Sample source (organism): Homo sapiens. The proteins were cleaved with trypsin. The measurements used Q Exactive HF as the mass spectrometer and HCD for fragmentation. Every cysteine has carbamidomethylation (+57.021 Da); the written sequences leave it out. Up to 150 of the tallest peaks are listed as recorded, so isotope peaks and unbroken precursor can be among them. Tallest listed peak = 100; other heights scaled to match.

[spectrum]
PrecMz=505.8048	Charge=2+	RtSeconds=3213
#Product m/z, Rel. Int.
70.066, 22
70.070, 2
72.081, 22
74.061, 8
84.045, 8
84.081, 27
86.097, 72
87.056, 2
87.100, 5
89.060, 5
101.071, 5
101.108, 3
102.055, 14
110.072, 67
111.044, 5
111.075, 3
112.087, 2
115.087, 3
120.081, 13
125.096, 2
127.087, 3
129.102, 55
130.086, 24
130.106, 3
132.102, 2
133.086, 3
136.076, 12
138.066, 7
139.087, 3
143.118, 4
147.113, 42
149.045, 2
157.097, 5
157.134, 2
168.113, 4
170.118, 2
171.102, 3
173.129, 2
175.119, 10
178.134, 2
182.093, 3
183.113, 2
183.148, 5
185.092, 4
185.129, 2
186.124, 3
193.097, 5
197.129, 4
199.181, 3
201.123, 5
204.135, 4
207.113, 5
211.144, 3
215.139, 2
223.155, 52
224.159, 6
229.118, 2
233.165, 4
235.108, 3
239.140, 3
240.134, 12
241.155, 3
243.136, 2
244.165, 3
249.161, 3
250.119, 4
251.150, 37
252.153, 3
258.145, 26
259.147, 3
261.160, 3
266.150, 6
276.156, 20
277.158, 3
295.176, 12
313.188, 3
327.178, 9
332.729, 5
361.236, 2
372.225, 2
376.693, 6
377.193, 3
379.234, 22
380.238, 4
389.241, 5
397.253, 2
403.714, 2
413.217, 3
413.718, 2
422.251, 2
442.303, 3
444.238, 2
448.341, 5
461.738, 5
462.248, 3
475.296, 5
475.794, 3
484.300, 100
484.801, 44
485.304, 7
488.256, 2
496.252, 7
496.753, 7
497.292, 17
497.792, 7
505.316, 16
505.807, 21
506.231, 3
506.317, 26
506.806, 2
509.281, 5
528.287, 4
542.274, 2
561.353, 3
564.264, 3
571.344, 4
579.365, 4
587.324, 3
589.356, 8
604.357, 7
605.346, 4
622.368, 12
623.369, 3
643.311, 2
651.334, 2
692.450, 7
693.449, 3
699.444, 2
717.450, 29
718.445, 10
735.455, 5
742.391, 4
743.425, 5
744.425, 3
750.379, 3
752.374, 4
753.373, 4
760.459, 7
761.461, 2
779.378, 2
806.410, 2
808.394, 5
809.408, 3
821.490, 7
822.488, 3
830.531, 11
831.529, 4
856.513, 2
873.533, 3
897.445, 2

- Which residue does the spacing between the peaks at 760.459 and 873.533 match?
  The spacing of 113.074 matches leucine or isoleucine (L/I), whose residue mass is 113.084.

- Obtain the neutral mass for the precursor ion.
  By the relation M = (m/z − 1.00728) × 2, M is 1009.595 Da.

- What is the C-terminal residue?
  That is lysine (K).

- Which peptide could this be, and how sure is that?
  HIK(carb)SLIEK - 90%

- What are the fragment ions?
  * 86.10 = imm(L/I)
* 110.07 = imm(H)
* 129.10 = y1-H2O
* 223.16 = a2
* 147.11 = y1
* 251.15 = b2
* 717.45 = b6-H2O
* 84.08 = imm(K-NH3)
* 258.15 = y2-H2O
* 130.09 = y1-NH3
* 505.81 = precursor++
* 276.16 = y2
* 497.29 = precursor-NH3++
* 102.06 = imm(E)
* 622.37 = b5
* 589.36 = y5
* 84.05 = imm(E-H2O)
* 497.79 = precursor-NH3++ isotope
* 604.36 = b5-H2O
* 760.46 = y6
* 224.16 = a2 isotope
* 743.43 = y6-NH3
* 389.24 = y3
* 509.28 = b4
* 201.12 = int(SL)
* 87.10 = imm(L/I) isotope
* 735.46 = b6
* 605.35 = b5-NH3
* 571.34 = y5-H2O
* 623.37 = b5 isotope
* 277.16 = y2 isotope
* 111.08 = imm(H) isotope
* 259.15 = y2-H2O isotope
* 130.11 = y1-H2O isotope
* 252.15 = b2 isotope
* 101.11 = imm(K)
* 873.53 = y7
* 744.43 = y6-NH3 isotope
* 422.25 = b3
* 856.51 = y7-NH3
* 215.14 = int(IE-CO)
* 173.13 = int(SL-CO)
* 183.11 = int(SL-H2O)
* 372.23 = y6-NH3++
* 243.14 = int(IE)
* 761.46 = y6 isotope

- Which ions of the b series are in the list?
  b2, b3, b4, b5 and b6.

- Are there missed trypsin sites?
  No, none.

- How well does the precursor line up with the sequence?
  theoretical_mz=505.8033; error=+3.0 ppm.